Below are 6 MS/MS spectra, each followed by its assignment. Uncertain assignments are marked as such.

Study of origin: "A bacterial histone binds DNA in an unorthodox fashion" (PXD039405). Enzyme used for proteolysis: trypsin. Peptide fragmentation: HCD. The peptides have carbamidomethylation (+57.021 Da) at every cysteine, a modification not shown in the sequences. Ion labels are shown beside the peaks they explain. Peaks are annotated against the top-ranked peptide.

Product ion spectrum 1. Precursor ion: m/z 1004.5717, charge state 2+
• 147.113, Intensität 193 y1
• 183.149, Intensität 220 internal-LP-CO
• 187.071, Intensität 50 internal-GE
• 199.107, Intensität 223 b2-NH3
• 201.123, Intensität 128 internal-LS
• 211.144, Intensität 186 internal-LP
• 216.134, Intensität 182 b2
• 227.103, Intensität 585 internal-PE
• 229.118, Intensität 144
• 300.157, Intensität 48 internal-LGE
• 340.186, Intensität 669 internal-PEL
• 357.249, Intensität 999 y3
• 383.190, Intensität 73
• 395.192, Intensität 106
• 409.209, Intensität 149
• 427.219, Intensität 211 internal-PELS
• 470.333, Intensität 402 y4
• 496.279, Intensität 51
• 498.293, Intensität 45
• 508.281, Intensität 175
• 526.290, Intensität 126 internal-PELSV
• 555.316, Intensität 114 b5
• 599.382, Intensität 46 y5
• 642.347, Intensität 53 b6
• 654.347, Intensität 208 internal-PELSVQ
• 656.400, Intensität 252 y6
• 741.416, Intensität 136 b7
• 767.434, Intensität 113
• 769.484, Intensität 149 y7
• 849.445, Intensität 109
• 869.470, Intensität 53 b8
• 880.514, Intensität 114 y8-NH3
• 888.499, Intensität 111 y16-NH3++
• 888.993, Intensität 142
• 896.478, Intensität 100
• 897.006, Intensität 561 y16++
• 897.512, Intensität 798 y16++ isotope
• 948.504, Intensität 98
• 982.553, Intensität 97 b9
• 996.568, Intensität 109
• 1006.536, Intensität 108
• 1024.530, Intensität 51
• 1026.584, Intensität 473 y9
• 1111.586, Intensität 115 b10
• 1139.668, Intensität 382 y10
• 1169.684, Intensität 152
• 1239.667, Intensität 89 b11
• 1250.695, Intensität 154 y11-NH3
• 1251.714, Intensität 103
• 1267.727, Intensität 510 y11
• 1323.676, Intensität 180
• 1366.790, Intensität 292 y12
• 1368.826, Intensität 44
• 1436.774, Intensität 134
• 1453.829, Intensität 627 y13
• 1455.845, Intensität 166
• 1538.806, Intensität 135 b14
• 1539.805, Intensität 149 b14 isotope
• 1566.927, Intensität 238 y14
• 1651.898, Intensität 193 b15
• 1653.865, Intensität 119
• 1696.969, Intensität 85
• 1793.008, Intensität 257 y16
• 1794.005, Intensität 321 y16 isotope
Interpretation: SKPELSVQLEQLGELPIK
Reliability: confident, 99%
Theoretical neutral mass: 2007.1252 Da; Mass error: +1.8 ppm

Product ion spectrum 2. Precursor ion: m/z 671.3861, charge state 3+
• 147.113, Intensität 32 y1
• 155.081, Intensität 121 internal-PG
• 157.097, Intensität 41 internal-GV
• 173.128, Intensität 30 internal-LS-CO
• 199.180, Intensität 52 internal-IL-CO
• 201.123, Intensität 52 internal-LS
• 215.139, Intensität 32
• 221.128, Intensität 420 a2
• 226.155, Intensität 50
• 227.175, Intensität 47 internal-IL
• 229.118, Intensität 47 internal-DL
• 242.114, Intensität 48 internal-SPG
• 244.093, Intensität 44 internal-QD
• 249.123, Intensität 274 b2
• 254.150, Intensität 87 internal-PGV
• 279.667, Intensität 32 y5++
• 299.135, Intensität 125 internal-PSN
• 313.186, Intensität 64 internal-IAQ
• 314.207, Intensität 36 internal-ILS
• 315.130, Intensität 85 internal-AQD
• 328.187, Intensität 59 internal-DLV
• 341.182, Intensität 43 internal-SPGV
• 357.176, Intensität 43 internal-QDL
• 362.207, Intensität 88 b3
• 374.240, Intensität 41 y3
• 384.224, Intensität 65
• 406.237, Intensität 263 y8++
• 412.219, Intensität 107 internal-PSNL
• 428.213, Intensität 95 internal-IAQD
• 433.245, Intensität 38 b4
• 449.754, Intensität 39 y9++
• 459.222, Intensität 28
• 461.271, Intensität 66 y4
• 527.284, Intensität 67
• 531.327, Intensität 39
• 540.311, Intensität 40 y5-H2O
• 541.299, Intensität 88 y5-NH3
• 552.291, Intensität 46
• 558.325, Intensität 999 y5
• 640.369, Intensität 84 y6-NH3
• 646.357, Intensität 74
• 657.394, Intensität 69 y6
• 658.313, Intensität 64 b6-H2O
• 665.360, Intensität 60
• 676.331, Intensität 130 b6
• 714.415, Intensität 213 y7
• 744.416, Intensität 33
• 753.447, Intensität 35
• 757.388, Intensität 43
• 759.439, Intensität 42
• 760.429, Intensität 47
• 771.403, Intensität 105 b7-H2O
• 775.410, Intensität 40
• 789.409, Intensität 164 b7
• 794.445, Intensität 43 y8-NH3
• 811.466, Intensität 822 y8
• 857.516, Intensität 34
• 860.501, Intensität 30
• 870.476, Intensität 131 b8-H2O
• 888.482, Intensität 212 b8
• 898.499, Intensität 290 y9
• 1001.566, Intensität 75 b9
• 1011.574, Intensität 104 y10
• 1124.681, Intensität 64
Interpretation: TFIAQDLVILSPGVPSNLK
Reliability: confident, 99%
Theoretical neutral mass: 2011.1354 Da; Mass error: +0.5 ppm

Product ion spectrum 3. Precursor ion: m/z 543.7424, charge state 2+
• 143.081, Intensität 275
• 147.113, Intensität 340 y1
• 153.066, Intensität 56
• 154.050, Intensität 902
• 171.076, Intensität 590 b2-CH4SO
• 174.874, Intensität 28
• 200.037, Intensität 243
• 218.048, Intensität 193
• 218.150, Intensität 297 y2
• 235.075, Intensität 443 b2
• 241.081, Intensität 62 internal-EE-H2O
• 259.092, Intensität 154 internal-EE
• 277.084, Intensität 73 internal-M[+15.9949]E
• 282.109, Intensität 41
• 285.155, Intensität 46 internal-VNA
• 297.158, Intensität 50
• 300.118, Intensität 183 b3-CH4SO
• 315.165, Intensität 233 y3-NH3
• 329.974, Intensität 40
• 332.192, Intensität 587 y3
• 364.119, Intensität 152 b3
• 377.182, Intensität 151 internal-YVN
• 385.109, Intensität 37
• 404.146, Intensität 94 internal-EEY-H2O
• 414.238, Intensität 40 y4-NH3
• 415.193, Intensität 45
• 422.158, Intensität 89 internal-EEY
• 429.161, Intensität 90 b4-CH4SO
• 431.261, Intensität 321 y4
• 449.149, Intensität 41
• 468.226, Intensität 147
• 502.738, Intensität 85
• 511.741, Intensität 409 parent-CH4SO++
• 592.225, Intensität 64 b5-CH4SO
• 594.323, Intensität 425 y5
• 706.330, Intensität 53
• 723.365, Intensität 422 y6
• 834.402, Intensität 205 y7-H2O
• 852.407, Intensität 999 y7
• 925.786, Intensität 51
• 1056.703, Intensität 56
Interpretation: SM[+15.9949]EEYVNAK
Reliability: confident, 99%
Theoretical neutral mass: 1085.4699 Da; Mass error: +0.3 ppm

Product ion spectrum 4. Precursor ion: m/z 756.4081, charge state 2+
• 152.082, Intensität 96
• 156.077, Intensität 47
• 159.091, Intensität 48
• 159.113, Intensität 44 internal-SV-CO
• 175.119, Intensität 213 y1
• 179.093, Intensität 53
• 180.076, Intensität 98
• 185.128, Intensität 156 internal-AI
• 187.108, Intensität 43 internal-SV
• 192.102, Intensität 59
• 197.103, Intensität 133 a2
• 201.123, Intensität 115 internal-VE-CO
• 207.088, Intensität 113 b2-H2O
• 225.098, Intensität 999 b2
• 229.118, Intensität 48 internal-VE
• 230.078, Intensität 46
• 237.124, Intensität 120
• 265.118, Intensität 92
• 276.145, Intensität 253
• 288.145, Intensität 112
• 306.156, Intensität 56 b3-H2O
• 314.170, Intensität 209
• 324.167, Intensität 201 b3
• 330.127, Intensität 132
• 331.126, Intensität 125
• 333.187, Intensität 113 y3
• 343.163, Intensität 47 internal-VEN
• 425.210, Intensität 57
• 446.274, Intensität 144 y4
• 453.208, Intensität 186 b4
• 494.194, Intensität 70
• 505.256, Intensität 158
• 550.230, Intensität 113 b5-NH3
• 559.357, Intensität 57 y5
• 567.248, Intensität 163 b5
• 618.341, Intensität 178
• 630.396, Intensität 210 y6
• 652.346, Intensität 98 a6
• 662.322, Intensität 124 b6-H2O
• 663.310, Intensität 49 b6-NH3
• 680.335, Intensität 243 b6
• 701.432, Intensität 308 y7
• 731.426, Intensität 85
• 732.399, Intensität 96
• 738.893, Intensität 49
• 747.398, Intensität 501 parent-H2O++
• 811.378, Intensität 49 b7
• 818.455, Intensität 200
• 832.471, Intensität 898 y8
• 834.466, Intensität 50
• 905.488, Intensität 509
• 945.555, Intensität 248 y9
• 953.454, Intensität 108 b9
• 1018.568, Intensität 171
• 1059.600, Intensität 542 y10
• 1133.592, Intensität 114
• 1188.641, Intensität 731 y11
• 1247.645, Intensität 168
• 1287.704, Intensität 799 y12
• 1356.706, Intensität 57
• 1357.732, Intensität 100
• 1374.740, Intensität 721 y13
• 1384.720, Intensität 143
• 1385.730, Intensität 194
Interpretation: HSVENIMAAILASR
Reliability: tentative, 45%
Runners-up: HSVENLMAAILASR, tentative, 45%
Leucine and isoleucine cannot be told apart here.

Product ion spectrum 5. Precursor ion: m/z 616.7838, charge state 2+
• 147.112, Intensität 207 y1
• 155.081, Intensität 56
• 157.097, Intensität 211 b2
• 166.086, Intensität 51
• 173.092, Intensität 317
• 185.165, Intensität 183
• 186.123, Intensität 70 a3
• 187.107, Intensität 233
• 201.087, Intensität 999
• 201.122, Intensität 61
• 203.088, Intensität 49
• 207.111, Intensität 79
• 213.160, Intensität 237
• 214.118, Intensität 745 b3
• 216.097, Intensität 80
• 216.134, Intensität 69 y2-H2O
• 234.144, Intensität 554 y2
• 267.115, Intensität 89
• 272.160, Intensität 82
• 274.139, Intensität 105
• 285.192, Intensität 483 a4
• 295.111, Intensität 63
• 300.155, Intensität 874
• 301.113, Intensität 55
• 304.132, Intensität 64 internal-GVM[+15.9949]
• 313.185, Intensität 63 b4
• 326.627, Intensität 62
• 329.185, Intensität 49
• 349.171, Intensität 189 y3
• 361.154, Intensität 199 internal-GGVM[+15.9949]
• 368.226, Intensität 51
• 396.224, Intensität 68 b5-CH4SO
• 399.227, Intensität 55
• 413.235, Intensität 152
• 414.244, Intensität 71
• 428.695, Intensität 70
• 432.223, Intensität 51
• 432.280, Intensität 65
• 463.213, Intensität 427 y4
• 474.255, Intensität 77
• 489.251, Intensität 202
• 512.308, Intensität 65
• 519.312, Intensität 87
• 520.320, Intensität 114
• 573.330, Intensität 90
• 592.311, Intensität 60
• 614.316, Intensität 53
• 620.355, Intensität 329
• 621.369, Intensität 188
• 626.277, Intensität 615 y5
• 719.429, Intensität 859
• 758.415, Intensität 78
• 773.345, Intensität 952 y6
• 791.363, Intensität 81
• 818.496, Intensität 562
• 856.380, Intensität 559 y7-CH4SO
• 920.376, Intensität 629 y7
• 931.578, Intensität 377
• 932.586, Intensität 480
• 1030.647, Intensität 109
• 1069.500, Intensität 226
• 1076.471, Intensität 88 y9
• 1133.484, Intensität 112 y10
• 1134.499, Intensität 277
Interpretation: VGGVM[+15.9949]FYNDSK
Reliability: confident, 99%
Theoretical neutral mass: 1231.5543 Da; Mass error: -1.0 ppm

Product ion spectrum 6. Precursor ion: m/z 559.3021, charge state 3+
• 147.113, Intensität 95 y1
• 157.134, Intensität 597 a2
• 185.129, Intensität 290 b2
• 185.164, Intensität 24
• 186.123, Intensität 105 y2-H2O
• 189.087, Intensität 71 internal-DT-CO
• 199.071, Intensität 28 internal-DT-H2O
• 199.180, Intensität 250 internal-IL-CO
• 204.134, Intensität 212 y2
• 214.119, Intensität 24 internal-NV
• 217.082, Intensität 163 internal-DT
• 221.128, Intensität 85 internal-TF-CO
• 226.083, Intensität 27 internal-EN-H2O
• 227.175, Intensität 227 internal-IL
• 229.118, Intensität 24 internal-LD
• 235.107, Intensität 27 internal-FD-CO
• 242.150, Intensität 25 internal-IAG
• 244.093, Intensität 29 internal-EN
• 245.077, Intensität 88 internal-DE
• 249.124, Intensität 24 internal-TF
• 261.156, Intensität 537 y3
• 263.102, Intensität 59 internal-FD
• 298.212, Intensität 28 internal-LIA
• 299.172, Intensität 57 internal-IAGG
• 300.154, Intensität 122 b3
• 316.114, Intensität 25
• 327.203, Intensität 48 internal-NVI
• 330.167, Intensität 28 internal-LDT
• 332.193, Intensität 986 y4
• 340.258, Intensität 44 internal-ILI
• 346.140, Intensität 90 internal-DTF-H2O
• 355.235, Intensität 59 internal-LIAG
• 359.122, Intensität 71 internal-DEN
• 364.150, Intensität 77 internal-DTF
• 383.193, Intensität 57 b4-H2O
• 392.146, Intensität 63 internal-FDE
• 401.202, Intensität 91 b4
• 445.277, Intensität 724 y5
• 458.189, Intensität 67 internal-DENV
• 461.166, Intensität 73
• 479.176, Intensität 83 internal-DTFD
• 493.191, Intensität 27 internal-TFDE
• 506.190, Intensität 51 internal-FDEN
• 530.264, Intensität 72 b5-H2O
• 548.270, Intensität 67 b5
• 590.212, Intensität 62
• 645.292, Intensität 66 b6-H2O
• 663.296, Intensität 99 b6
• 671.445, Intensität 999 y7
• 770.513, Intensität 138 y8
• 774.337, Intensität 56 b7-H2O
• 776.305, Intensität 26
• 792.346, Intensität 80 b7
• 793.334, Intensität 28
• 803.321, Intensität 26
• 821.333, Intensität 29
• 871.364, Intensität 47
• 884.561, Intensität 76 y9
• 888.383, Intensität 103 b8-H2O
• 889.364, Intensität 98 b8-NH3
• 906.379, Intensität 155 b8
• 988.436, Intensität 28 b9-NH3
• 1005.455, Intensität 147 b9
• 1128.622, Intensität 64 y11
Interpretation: ALDTFDENVILIAGGK
Reliability: confident, 99%
Theoretical neutral mass: 1674.8829 Da; Mass error: +1.0 ppm